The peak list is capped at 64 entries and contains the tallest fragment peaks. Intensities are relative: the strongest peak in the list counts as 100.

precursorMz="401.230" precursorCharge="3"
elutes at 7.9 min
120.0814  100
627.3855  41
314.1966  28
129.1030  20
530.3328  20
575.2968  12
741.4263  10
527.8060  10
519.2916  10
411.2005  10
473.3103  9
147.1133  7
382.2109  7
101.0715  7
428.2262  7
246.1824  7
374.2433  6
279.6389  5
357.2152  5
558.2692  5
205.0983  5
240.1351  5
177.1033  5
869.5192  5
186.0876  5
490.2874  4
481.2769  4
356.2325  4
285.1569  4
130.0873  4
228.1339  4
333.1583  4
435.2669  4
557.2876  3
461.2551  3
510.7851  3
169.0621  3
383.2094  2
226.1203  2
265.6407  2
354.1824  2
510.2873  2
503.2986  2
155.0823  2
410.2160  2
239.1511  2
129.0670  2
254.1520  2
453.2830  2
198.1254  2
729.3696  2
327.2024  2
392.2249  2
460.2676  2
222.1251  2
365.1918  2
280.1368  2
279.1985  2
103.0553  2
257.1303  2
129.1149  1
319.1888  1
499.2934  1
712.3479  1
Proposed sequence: FGQKNPGVQVK (near certain, 99%)
Elemental formula: C54H88N16O15
Calculated monoisotopic mass: 1200.6615 Da
Share of listed intensity explained: 86%
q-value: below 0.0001
Protein match: Basic membrane protein (DEACI_0588, A0A8S0XX55)
Residues: 67-77
Neutral mass: 1200.668 Da
Matched peaks:
147.1133  y1
246.1824  y2
374.2433  y3
473.3103  y4
530.3328  y5
627.3855  y6
314.1966  y6^2
741.4263  y7
869.5192  y8
435.2669  y8^2
499.2934  y9^2
527.8060  y10^2
205.0983  b2
333.1583  b3
461.2551  b4
575.2968  b5
729.3696  b7
365.1918  b7^2
129.1030  y1-18
130.0873  y1-17
356.2325  y3-18
357.2152  y3-17
519.2916  y10-17^2
222.1251  b4-18^2
557.2876  b5-18
558.2692  b5-17
279.6389  b5-17^2
712.3479  b7-17
177.1033  a2
155.0823  int. PG
186.0876  int. GQ
228.1339  int. VQ
254.1520  int. PGV
285.1569  int. GVQ
327.2024  int. VQV
382.2109  int. PGVQ
428.2262  int. GQKN
481.2769  int. PGVQV
101.0715  Imm-Q
120.0814  Imm-F

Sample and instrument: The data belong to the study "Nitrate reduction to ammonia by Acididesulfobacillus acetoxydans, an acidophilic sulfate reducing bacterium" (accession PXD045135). Sample from Acididesulfobacillus acetoxydans. Sample details: strain: DSM 29876; material: cells; medium: anoxic basal medium with glycerol and yeast extract; time: mid-exponential phase; treatment: nitrate as electron acceptor (20 mM nitrate). Proteolysis was carried out with trypsin. Mass spectrometer: Orbitrap Exploris 480. Fragmentation method: HCD.